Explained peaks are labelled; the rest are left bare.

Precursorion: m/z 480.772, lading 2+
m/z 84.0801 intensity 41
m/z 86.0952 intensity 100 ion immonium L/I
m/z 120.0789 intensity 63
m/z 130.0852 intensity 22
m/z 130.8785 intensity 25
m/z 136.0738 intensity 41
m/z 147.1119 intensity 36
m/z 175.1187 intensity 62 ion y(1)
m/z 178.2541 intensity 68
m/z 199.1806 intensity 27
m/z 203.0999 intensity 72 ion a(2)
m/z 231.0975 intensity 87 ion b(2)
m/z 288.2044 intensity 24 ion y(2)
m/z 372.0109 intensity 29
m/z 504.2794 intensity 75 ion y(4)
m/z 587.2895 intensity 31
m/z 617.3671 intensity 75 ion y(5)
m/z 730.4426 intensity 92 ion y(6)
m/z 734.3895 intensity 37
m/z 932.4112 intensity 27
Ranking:
* TELISELR - uncertain, 50%
* TEIISEIR - uncertain, 50%
Mass alone cannot separate the I and L versions.

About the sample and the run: Protein cleavage by trypsin. Acquired with HCD fragmentation.